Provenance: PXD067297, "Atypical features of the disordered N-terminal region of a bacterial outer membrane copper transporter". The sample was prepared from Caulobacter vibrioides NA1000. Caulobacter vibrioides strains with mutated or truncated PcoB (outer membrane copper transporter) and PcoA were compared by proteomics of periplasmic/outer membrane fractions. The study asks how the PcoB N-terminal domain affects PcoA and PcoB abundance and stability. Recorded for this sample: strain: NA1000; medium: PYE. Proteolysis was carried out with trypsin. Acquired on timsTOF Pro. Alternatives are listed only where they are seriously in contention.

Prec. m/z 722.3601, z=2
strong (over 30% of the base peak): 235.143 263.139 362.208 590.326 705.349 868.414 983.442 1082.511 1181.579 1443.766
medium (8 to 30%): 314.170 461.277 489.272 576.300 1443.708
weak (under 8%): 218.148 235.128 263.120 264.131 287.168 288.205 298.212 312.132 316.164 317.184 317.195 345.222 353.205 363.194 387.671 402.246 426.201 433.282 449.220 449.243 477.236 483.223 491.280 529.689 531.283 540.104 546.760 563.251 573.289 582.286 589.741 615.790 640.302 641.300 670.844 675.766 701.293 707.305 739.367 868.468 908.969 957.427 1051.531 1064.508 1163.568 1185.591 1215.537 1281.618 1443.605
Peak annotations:
* 288.205 = y2+
* 345.222 = y3+
* 402.246 = y4+
* 489.272 = y5+
* 590.326 = y6+
* 705.349 = y7+
* 868.414 = y8+
* 983.442 = y9+
* 1082.511 = y10+
* 1181.579 = y11+
* 263.139 = b2+
* 362.208 = b3+
* 461.277 = b4+
* 576.300 = b5+
* 739.367 = b6+
* 426.201 = y8-NH3++
* 483.223 = y9-H2O++
* 1064.508 = y10-H2O+
* 1163.568 = y11-H2O+
* 582.286 = y11-H2O++
* 235.143 = a2+
* 433.282 = a4+
* 1443.708 = parent+
* 298.212 = int. VVV
* 314.170 = int. VVD
* 477.236 = int. VVDY
Candidate peptides:
  YVVVDYDTSGGLR (0.99)
PTMs: none; Elemental formula: C64H98N16O22; Calculated mass: 1442.7042 Da; Mass error: +1.0 ppm; Backbone bonds with an ion: 10 of 12; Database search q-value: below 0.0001; Protein's organism: Caulobacter vibrioides; Precursor neutral mass: 1442.706 Da